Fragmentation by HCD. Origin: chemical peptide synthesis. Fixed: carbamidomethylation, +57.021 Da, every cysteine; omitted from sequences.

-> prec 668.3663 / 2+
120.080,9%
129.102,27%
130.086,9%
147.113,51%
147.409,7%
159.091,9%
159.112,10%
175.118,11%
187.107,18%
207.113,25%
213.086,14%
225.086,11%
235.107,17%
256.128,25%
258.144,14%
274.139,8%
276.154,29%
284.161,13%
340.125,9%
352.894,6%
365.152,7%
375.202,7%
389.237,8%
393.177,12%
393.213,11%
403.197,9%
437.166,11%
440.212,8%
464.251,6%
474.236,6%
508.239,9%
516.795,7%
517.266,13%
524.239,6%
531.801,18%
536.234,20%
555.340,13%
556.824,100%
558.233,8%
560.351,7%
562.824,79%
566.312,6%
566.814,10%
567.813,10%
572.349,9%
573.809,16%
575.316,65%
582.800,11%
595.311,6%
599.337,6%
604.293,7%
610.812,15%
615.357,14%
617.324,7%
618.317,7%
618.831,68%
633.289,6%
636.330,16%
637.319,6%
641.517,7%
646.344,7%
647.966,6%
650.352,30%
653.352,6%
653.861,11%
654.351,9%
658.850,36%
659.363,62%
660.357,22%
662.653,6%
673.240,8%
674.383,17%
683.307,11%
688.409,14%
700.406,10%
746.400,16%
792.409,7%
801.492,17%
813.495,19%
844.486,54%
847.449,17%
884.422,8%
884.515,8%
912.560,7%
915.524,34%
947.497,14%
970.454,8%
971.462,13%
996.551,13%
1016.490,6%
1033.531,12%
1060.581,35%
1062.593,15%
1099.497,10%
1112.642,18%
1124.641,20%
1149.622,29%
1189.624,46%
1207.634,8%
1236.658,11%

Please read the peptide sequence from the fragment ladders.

The neutral mass calculated from the precursor m/z 668.3663 and charge 2+ is 1334.718 Da.

We read the y series from the C-terminus, starting from water plus a proton (19.018):
y1 147.113: +128.095 = K
y2 276.154: +129.041 = E
y3 389.237: +113.083 = L/I
y5 674.383: +285.146 = tentatively E + R, or V + W, order unknown
y7 844.486: +170.103 = tentatively A + V, or G + L/I, order unknown
y8 915.524: +71.038 = A
y9 1062.593: +147.069 = F
y10 1149.622: +87.029 = S
y11 1236.658: +87.036 = S
The last y ion falls 99.07 short of MH+, which corresponds to V

Reading the b ions from the N-terminus, with a proton (1.007) as the start:
b2 187.107: +186.100 = tentatively S + V, order unknown
b3 274.139: +87.032 = S
b ion 947.497: +673.358 = an open gap
b ion 1060.581: +113.084 = L/I
b ion 1189.624: +129.043 = E
Step from the last b ion to MH+ less water: 128.09 = K

Combined: VSSFA<170.103><285.146>LEK. These steps give only the mass of each gap. Leu and Ile weigh the same, so both are written L.

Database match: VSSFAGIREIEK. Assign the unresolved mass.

170.103 = GI (calculated 170.106)
285.146 = RE (calculated 285.144)
The whole peptide comes to 1334.719 Da, against 1334.718 measured.

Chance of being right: 99%
Fragment matches: 120.080 imm. F, 129.102 y(1)-H2O, 130.086 y(1)-NH3, 147.113 y(1), 159.112 a(2), 187.107 b(2), 207.113 internal SF-CO, 235.107 internal SF, 256.128 b(3)-H2O, 258.144 y(2)-H2O, 274.139 b(3), 276.154 y(2), 389.237 y(3), 393.177 internal SSFA, 403.197 b(4)-H2O, 474.236 b(5)-H2O, 531.801 y(9)(2+), 566.312 y(10)-H2O(2+), 575.316 y(10)(2+), 595.311 b(11)(2+), 618.831 y(11)(2+), 659.363 parent-H2O(2+), 674.383 y(5), 844.486 y(7), 915.524 y(8), 947.497 b(9), 1060.581 b(10), 1062.593 y(9), 1149.622 y(10), 1189.624 b(11), 1236.658 y(11)